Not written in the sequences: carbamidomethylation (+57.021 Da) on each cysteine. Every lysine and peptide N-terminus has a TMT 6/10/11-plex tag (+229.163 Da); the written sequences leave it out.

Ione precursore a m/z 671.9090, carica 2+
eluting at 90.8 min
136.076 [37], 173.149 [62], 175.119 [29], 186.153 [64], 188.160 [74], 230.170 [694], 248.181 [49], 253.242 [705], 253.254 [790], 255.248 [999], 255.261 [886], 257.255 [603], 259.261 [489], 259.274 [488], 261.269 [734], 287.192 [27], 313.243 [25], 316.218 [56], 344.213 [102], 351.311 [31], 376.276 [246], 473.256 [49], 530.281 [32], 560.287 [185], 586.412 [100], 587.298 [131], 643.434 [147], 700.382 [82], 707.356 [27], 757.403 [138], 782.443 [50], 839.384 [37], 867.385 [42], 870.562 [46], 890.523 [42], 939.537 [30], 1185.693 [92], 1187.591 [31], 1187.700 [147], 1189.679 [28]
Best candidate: NEGGLGPIK (confidence 90%)
Molecular formula: C54[13C]8H105N13[15N]2O17
Bonds covered: 7 of 8
Source protein: Thioredoxin peroxidase (MGAL_10B074677, A0A8B6GQK5)
Order not fixed by the main ion series: P7-I8
Peak labels: 230.17 cleaved tag, 316.22 a1, 344.21 b1, 376.28 y1, 473.26 b2, 530.28 b3, 586.41 y3, 587.30 b4, 643.43 y4, 700.38 b5, 757.40 b6, 870.56 y7
Probable second peptide in the scan: GSADFCVK, charge 2, m/z 671.37; its peaks: 560.29 b4, 707.36 b5, 782.44 y4, 867.39 b6

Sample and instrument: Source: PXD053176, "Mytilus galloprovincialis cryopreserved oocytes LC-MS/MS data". Sample organism: Mytilus galloprovincialis. Experimental condition: material: oocytes; multiplexed conditions: seawater control, DMSO 1.5 M, ethylene glycol 1.5 M, each cryoprotectant with flash freezing or monitored slow freezing; fraction: 5. Digestion: trypsin. The peptides were measured on LTQ Orbitrap Elite.